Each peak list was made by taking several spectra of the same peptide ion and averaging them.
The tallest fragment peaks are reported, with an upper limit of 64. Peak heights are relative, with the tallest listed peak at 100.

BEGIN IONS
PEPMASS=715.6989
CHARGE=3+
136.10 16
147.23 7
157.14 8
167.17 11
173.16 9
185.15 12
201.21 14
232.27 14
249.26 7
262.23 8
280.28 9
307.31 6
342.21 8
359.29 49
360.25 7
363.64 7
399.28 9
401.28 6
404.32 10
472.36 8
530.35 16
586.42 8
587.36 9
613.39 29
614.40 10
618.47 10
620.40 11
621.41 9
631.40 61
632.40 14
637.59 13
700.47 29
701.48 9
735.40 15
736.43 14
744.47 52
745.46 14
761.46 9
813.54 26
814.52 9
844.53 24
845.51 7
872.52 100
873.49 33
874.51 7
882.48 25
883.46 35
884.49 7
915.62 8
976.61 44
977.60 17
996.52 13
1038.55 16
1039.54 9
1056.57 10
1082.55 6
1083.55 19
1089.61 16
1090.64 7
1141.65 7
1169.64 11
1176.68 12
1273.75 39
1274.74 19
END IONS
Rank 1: RDEETLQPSIYLNNLPDK
Estimated confidence: 99%
Mods: none
Formula: C93H149N25O33
Residues the ladder does not order: R1-E3
Fragment annotation: 147.23 y1, 262.23 y2, 359.29 y3, 472.36 y4, 586.42 y5, 700.47 y6, 813.54 y7, 976.61 y8, 1089.61 y9, 1176.68 y10, 1273.75 y11, 637.59 y11^2+, 401.28 b3, 201.21 b3^2+, 530.35 b4, 631.40 b5, 744.47 b6, 872.52 b7, 1056.57 b9, 1169.64 b10, 613.39 b5-H2O, 1038.55 b9-H2O, 844.53 a7, 1141.65 a10, 136.10 imm(Y), 360.25 y3 isotope, 614.40 b5-H2O isotope, 632.40 b5 isotope, 745.46 b6 isotope, 814.52 y7 isotope, 873.49 b7 isotope, 977.60 y8 isotope, 1039.54 b9-H2O isotope, 1090.64 y9 isotope, 1274.74 y11 isotope

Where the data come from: The sample material stems from Zea mays. Fragmentation type: HCD. Fragments were measured at unit resolution, so match them within 0.5 m/z.